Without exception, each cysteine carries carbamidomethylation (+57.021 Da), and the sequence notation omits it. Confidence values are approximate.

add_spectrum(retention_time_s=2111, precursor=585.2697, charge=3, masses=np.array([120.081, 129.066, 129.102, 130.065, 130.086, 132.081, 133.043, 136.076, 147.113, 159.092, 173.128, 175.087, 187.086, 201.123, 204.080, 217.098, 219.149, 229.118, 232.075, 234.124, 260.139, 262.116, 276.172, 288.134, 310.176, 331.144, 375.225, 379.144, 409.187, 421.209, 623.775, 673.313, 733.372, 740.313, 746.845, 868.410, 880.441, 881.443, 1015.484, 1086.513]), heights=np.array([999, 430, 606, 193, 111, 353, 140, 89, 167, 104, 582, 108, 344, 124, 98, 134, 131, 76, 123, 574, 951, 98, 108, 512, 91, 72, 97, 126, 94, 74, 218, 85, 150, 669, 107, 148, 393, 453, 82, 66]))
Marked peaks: F immonium (120.081) | C(cam) immonium (133.043) | a(2)+ (234.124) | b(2)+ (262.116) | int(VCA) (331.144) | int(CAF) (379.144) | b(3)+ (409.187) | y(11)++ (623.775) | y(12)++ (673.313) | y(7)+ (740.313) | y(13)++ (746.845) | y(8)+ (868.410) | y(9)+ (1015.484) | y(10)+ (1086.513)
Possible peptides:
* NFFVCAFKPD(-h2o)GGCPR, leaning, 80%
Precursor neutral mass: 1752.787 Da

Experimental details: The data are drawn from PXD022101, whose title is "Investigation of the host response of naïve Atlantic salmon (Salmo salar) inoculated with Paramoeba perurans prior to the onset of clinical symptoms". Sampled organism(s): Salmo salar. Sample details: material: blood serum. Enzyme used for proteolysis: trypsin. Instrument: Q Exactive (fragmentation by HCD).